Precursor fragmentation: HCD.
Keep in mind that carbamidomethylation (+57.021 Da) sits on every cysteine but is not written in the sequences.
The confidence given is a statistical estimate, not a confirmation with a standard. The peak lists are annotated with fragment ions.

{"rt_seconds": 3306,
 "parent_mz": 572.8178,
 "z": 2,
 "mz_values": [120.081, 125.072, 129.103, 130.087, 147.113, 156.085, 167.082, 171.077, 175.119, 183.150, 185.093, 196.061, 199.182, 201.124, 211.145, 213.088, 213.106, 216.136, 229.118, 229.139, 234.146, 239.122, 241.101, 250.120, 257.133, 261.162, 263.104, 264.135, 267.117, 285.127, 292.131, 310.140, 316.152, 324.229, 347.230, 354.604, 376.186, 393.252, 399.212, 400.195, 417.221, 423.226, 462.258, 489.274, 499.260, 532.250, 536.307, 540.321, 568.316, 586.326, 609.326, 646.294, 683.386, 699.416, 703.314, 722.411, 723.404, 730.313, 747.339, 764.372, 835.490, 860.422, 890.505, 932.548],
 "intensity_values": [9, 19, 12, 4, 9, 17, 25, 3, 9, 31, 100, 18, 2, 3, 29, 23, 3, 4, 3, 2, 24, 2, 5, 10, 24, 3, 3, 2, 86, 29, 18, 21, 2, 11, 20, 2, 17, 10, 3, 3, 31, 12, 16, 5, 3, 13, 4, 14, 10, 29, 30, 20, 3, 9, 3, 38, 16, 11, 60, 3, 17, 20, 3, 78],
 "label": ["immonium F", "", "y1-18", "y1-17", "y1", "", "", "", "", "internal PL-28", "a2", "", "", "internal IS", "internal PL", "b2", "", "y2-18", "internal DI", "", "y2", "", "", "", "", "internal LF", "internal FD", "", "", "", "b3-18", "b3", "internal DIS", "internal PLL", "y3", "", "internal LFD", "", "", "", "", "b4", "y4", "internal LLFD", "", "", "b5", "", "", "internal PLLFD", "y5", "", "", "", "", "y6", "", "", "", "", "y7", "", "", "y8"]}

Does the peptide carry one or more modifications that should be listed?
No.

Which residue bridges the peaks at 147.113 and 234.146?
They sit 87.033 apart, and that matches serine (S) (residue mass 87.032).

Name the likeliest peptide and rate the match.
  DPPLLFDISK (99%)

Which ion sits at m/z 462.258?
The m/z 462.258 peak is y4, meaning the last 4 residues (DISK), charge 1+.

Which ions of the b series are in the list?
b2, b3, b4 and b5.

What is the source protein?
Steryl-sulfatase (STS, P08842), residues 498 to 507.